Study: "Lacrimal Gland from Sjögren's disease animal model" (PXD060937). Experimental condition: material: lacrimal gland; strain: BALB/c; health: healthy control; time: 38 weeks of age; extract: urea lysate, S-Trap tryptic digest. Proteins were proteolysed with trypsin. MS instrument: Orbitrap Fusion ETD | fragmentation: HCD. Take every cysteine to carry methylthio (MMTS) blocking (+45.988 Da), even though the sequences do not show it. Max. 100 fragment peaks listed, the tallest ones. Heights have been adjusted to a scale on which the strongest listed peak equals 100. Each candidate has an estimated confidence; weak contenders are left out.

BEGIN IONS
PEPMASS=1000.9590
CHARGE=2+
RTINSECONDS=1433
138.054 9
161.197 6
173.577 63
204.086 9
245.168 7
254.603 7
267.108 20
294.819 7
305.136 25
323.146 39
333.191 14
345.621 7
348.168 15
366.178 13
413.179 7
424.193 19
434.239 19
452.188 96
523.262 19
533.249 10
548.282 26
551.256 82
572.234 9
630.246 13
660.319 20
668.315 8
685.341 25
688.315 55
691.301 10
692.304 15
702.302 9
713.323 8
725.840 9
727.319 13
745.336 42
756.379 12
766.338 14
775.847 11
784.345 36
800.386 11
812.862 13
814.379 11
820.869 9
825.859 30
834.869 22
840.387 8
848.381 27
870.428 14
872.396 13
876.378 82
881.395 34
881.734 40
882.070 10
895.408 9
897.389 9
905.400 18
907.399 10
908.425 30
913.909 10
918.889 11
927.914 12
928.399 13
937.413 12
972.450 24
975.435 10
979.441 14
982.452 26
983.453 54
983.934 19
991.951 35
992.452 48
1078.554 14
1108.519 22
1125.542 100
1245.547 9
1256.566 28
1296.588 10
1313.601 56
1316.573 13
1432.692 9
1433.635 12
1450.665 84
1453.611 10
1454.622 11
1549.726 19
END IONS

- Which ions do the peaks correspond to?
  267.108  int(HE)
305.136  b3-H2O
323.146  b3
333.191  y2
348.168  int(HEV-H2O)
366.178  int(HEV)
424.193  a4
434.239  y3
452.188  b4
523.262  a5
533.249  b5-H2O
548.282  y4
551.256  b5
660.319  a6
668.315  y5-NH3
685.341  y5
688.315  b6
725.840  y13++
727.319  b14++
745.336  b7
756.379  y6
784.345  b15++
825.859  b16-H2O++
834.869  b16++
848.381  a8
870.428  y7
876.378  b8
908.425  y16++
927.914  b17++
972.450  y17++
991.951  parent-H2O++
992.452  parent-NH3++
1108.519  y10-NH3
1125.542  y10
1245.547  b12
1296.588  y12-NH3
1313.601  y12
1316.573  b13
1433.635  y13-NH3
1450.665  y13
1549.726  y14

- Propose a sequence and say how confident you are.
  1) GQHEVHGMPSANAHNTWK 0.99

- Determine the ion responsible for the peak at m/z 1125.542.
  m/z 1125.542 is assigned as y10, that is, the last 10 residues (PSANAHNTWK), charge 1+.

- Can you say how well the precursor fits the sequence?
  The m/z calculates to 1000.9608, so the error is -1.8 ppm.

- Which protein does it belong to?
  Stromal cell-derived factor 2-like protein 1 (Sdf2l1, Q9ESP1), residues 184 to 201.